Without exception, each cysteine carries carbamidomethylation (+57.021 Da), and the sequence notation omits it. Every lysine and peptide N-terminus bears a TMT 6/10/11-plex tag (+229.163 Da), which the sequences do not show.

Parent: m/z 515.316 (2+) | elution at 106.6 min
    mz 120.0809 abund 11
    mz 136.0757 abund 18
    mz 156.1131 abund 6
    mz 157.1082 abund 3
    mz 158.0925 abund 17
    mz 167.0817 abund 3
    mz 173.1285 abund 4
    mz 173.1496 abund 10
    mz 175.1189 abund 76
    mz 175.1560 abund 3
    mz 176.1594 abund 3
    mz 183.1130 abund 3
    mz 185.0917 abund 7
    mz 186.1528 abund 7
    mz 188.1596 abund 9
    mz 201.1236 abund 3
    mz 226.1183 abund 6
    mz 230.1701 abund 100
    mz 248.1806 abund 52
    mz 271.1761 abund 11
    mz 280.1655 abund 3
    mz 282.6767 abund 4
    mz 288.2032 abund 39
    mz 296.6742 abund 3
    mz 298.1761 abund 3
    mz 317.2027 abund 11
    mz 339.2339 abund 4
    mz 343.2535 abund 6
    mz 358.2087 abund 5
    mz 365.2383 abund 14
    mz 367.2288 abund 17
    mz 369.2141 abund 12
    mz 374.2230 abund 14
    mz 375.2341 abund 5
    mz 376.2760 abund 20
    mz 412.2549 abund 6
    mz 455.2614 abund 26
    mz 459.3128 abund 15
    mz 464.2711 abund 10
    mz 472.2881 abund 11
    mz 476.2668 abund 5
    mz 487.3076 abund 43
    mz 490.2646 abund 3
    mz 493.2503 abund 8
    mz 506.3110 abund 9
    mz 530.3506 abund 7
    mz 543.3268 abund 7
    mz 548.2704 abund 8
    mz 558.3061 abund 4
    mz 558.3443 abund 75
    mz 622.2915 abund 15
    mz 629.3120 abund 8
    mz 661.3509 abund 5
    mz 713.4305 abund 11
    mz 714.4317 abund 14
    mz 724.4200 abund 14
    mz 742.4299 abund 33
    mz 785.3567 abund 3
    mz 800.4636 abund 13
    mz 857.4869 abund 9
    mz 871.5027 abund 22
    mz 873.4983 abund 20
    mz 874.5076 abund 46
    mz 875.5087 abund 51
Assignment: SGLAPSIR, near certain
Elemental formula: C42[13C]4H81N12[15N]O13; Intensity explained: 58%; Bond coverage: 7 of 7; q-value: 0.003; Source protein: Tenascin (TNC, P24821); Neutral mass: 1028.617 Da; Residues whose order the peaks leave open: none
Interpreted peaks:
    mz 120.0809 abund 11 ?
    mz 136.0757 abund 18 ?
    mz 156.1131 abund 6 ?
    mz 157.1082 abund 3 y1-18
    mz 158.0925 abund 17 y1-17
    mz 167.0817 abund 3 int(PS-18)
    mz 173.1285 abund 4 int(SI-28)
    mz 173.1496 abund 10 ?
    mz 175.1189 abund 76 y1
    mz 175.1560 abund 3 ?
    mz 176.1594 abund 3 ?
    mz 183.1130 abund 3 int(SI-18)
    mz 185.0917 abund 7 int(PS)
    mz 186.1528 abund 7 ?
    mz 188.1596 abund 9 ?
    mz 201.1236 abund 3 int(SI)
    mz 226.1183 abund 6 ?
    mz 230.1701 abund 100 tag ion
    mz 248.1806 abund 52 ?
    mz 271.1761 abund 11 y2-17
    mz 280.1655 abund 3 int(PSI-18)
    mz 282.6767 abund 4 ?
    mz 288.2032 abund 39 y2
    mz 296.6742 abund 3 ?
    mz 298.1761 abund 3 int(PSI)
    mz 317.2027 abund 11 b1
    mz 339.2339 abund 4 ?
    mz 343.2535 abund 6 ?
    mz 358.2087 abund 5 y3-17
    mz 365.2383 abund 14 ?
    mz 367.2288 abund 17 ?
    mz 369.2141 abund 12 int(LAPS)
    mz 374.2230 abund 14 b2
    mz 375.2341 abund 5 y3
    mz 376.2760 abund 20 ?
    mz 412.2549 abund 6 ?
    mz 455.2614 abund 26 y4-17
    mz 459.3128 abund 15 a3
    mz 464.2711 abund 10 ?
    mz 472.2881 abund 11 y4
    mz 476.2668 abund 5 ?
    mz 487.3076 abund 43 b3
    mz 490.2646 abund 3 ?
    mz 493.2503 abund 8 ?
    mz 506.3110 abund 9 prec-18(2+)
    mz 530.3506 abund 7 a4
    mz 543.3268 abund 7 y5
    mz 548.2704 abund 8 ?
    mz 558.3061 abund 4 ?
    mz 558.3443 abund 75 b4
    mz 622.2915 abund 15 ?
    mz 629.3120 abund 8 ?
    mz 661.3509 abund 5 ?
    mz 713.4305 abund 11 y7
    mz 714.4317 abund 14 a6
    mz 724.4200 abund 14 b6-18
    mz 742.4299 abund 33 b6
    mz 785.3567 abund 3 ?
    mz 800.4636 abund 13 ?
    mz 857.4869 abund 9 ?
    mz 871.5027 abund 22 ?
    mz 873.4983 abund 20 ?
    mz 874.5076 abund 46 ?
    mz 875.5087 abund 51 ?

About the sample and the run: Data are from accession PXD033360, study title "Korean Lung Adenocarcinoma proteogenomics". Material from Homo sapiens was analysed. Conditions of this sample: material: lung tissue; clinical group: never-smoker lung adenocarcinoma without EGFR or ALK alteration; extract: tryptic peptides, high-pH reversed-phase fraction, global proteome; fraction: 23. For digestion, trypsin was used. Spectra were recorded on Q Exactive using HCD fragmentation.